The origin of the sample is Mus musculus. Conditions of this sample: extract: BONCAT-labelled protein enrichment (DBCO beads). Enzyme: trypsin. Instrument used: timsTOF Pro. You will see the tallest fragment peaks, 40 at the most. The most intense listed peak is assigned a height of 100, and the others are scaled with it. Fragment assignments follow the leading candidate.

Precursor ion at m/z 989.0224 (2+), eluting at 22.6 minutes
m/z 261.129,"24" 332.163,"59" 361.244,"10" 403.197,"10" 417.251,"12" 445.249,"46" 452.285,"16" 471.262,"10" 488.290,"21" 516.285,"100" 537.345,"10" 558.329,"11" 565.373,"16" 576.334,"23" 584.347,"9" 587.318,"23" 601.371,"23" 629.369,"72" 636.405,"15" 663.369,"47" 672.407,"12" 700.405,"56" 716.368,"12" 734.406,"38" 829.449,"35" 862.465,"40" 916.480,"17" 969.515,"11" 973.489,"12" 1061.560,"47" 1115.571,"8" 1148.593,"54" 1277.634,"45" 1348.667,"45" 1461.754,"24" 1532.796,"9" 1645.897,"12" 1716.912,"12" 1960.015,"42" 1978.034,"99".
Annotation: {"361.24": "y(3) +TLK", "576.33": "y(5) +SQ", "663.37": "y(6) +S", "734.41": "y(7) +A", "862.47": "y(8) +Q", "1061.56": "y(10) +AQ", "1148.59": "y(11) +S", "1277.63": "y(12) +E", "1348.67": "y(13) +A", "1461.75": "y(14) +L", "1532.80": "y(15) +A", "1645.90": "y(16) +L", "1716.91": "y(17) +A", "261.13": "b(2) +M[Oxidation]L", "332.16": "b(3) +A", "445.25": "b(4) +L", "516.29": "b(5) +A", "629.37": "b(6) +L", "700.41": "b(7) +A", "829.45": "b(8) +E", "916.48": "b(9) +S", "1115.57": "b(11) +AQ", "558.33": "y(5)-18", "973.49": "y(9)-17", "452.29": "b(5)-64", "565.37": "b(6)-64", "636.41": "b(7)-64", "969.52": "b(10)-18", "417.25": "a(4)", "488.29": "a(5)", "601.37": "a(6)", "672.41": "a(7)"}
Peptide call: M[Oxidation]LALALAESAQQASSQTLK
Confidence: high
PTMs: oxidation on M1 | Molecular formula: C83H145N23O30S | Theoretical neutral mass: 1976.0248 Da | Mass error: +2.7 ppm | Bonds covered: 13 of 18 | Protein: Rho GTPase-activating protein 32 (Arhgap32, Q811P8) | Residues: 1044-1062 | Order not fixed by the main ion series: M1-L2, A10-Q11, S15-Q16, T17-K19